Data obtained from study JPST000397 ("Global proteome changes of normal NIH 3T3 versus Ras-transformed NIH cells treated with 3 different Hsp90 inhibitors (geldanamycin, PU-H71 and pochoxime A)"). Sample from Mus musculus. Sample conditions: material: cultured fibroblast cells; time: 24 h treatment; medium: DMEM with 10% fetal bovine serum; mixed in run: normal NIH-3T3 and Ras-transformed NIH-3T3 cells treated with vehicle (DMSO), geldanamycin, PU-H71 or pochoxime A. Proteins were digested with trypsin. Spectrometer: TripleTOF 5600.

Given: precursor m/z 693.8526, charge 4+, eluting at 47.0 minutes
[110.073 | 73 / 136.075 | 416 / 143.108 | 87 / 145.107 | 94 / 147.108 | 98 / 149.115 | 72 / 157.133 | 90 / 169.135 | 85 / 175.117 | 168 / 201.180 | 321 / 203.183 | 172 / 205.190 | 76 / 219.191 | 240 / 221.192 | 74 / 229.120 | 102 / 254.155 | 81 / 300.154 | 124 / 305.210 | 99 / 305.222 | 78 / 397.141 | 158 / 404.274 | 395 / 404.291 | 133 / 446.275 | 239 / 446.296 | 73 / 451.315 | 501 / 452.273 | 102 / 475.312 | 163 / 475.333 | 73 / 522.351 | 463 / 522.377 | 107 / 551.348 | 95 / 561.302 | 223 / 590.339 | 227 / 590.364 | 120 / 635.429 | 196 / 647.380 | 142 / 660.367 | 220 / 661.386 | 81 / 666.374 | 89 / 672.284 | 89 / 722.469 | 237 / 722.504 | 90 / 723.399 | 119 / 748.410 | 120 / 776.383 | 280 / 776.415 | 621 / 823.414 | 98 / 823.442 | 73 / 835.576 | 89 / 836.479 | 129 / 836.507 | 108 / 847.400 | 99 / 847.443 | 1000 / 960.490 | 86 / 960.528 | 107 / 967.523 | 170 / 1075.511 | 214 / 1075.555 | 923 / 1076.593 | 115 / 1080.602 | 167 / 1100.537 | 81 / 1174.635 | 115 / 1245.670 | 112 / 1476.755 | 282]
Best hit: [+304.2054]-FVDGLMIHSGDPVNYYVDTAVR, high
PTMs: an iTRAQ 8-plex tag on the N-terminus
Molecular formula: C118[13C]7H190N31[15N]O37S
Explained intensity: 23%
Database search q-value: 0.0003
Species: Mus musculus
Neutral mass: 2771.381 Da
Residues the ladder does not order: H8-D11, P12-V13, N14-Y15, T19-V21
Fragment ions: 175.117: y1; 446.275: y4; 561.302: y5; 660.367: y6; 823.442: y7; 1100.537: y9; 452.273: b1; 551.348: b2; 666.374: b3; 723.399: b4; 836.479: b5; 967.523: b6; 1080.602: b7; 1476.755: b11; 110.073: immonium H; 136.075: immonium Y; 305.210: intact tag